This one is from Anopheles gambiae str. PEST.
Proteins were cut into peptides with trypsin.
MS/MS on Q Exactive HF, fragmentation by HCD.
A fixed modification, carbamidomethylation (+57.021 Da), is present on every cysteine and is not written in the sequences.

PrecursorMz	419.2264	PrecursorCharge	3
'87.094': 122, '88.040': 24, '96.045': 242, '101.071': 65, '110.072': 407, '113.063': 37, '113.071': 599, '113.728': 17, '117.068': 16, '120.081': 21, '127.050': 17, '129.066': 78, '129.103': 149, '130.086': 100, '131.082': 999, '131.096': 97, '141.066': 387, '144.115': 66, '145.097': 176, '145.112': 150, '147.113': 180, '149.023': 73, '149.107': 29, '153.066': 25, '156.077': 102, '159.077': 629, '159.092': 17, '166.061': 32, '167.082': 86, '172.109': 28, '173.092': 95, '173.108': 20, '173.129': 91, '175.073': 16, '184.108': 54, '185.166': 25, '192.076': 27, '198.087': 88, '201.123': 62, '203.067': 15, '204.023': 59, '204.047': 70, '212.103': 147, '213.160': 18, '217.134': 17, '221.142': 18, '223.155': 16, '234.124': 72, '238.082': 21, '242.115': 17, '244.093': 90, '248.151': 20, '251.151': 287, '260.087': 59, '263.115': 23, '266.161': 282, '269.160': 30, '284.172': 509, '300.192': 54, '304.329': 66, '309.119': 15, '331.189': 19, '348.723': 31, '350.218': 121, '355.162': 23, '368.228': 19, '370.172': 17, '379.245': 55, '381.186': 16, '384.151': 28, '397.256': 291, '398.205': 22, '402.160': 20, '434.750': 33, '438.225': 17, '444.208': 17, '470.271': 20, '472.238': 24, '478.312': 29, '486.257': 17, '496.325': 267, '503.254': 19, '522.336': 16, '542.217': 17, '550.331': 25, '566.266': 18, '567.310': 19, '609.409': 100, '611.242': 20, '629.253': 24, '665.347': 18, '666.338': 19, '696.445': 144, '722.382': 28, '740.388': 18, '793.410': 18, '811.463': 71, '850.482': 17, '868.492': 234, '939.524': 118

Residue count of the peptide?
Length: 13 residues.

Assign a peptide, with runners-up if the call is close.
GTGTAGDSLVLHK, firm

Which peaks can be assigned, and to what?
131.08 is a2, 159.08 is b2, 284.17 is y2, 110.07 is imm. H, 141.07 is b2-H2O, 397.26 is y3, 251.15 is int LH, 266.16 is y2-H2O, 496.33 is y4, 868.49 is y8, 147.11 is y1, 145.10 is int TA-CO, 129.10 is y1-H2O, 696.45 is y6, 350.22 is int VLH, 939.52 is y9, 130.09 is y1-NH3, 609.41 is y5, 173.09 is int TA, 173.13 is int SL-CO, 244.09 is int AGD, 198.09 is b3-H2O, 129.07 is int AG, 811.46 is y7, 101.07 is int AG-CO, 201.12 is int SL, 260.09 is int GDS, 379.25 is y3-H2O, 300.19 is int SLV, 434.75 is y8++, 348.72 is y6++, 478.31 is y4-H2O, 185.17 is int LV-CO, 88.04 is imm. D, 629.25 is b8-H2O, 470.27 is y9++, 213.16 is int LV, 370.17 is b5-H2O, 542.22 is b7-H2O, 850.48 is y8-H2O, 175.07 is int DS-CO, 223.16 is int LH-CO, 203.07 is int DS

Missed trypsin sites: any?
Missed cleavages: none.

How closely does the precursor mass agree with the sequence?
Expected m/z 419.2262; deviation +0.4 ppm.